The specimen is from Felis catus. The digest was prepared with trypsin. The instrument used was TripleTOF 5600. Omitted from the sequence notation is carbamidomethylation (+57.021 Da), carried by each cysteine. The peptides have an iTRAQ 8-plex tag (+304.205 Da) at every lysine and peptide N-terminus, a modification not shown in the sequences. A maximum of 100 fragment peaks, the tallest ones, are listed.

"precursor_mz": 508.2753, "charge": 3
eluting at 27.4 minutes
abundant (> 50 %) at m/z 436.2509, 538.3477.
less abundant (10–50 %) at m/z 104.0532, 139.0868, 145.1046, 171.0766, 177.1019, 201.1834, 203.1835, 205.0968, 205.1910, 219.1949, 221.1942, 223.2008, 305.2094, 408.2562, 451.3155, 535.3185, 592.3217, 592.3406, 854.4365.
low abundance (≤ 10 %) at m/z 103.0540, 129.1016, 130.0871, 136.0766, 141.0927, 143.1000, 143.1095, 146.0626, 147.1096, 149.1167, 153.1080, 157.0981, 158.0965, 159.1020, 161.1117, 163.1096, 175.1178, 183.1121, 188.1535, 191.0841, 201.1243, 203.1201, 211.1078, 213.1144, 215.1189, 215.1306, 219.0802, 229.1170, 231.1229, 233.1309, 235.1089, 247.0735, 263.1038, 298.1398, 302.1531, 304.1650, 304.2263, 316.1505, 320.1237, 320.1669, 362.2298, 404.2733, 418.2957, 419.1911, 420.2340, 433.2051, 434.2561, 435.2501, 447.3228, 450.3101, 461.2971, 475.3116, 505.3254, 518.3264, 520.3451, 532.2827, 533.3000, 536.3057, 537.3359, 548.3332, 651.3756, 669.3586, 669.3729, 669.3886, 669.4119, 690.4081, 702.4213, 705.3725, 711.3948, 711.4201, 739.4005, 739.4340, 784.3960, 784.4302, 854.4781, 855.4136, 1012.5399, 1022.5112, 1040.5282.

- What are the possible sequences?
  * MVGFDMSK (99%)

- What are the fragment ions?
  104.0532 -> immonium M; 129.1016 -> int VG-CO; 157.0981 -> int VG; 177.1019 -> int GF-CO; 191.0841 -> int MS-CO; 205.0968 -> int GF; 219.0802 -> int MS; 235.1089 -> int FD-CO; 247.0735 -> int DM; 263.1038 -> int FD; 304.1650 -> int VGF; 305.2094 -> whole tag; 320.1237 -> int GFD; 408.2562 -> a1+; 419.1911 -> int VGFD; 436.2509 -> b1+; 451.3155 -> y1+; 535.3185 -> b2+; 538.3477 -> y2+; 592.3406 -> b3+; 651.3756 -> y3-H2O+; 669.3886 -> y3+; 854.4365 -> b5+